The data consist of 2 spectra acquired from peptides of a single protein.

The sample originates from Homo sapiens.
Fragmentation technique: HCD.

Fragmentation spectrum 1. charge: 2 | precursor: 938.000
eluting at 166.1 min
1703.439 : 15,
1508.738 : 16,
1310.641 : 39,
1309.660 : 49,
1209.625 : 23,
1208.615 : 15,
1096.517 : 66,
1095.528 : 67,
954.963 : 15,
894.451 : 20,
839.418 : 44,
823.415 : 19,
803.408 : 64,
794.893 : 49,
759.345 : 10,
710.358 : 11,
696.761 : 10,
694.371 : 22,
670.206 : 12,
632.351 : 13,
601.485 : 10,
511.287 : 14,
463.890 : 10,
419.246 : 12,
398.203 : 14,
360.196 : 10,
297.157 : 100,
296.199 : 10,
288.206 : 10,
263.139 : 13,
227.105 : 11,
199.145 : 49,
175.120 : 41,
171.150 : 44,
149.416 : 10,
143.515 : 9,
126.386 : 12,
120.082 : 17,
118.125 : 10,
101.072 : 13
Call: VVAPAQTLSNAEFQMLR
Confidence: 99%
Peak labels:
m/z 297.157: internal PAQ
m/z 1095.528: y9
m/z 803.408: y14^2
m/z 1309.660: y11
m/z 199.145: b2
m/z 794.893: y14-17^2
m/z 171.150: a2
m/z 175.120: y1
m/z 694.371: y5
m/z 894.451: y7
m/z 823.415: y6
m/z 120.082: imm F
m/z 1208.615: y10
m/z 511.287: internal PAQTL
m/z 398.203: internal PAQT
m/z 101.072: imm Q
m/z 419.246: y3
m/z 710.358: y12-18^2
m/z 288.206: y2

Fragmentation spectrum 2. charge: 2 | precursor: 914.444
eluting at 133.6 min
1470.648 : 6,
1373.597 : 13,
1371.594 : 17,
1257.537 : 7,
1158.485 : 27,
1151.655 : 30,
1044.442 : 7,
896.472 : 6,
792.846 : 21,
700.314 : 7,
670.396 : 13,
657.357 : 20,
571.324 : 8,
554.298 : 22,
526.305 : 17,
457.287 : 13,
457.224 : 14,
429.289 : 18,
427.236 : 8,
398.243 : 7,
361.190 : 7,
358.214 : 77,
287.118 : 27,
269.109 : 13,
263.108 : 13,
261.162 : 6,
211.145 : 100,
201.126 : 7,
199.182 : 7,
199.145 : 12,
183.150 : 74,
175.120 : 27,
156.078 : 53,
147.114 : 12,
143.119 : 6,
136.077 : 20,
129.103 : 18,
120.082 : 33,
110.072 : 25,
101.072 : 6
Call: PLFVNVNDQTNEGIMH
Confidence: 99%
Peak labels:
m/z 211.145: b2
m/z 358.214: b3
m/z 183.150: a2
m/z 156.078: y1
m/z 120.082: imm F
m/z 287.118: y2
m/z 1158.485: y10
m/z 110.072: imm H
m/z 554.298: b5-17
m/z 429.289: a4
m/z 1371.594: y12
m/z 457.224: y4
m/z 670.396: b6
m/z 269.109: y2-18
m/z 457.287: b4
m/z 571.324: b5
m/z 1257.537: y11
m/z 361.190: internal FVN
m/z 1044.442: y9
m/z 700.314: y6
m/z 1470.648: y13
m/z 101.072: imm Q
m/z 261.162: internal LF

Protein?
Carbamoyl-phosphate synthase [ammonia], mitochondrial (CPS1, P31327).

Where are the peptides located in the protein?
PLFVNVNDQTNEGIMH (351-366), VVAPAQTLSNAEFQMLR (665-681).

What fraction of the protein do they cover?
The peptides include 33 of the 1500 residues of the protein (2%).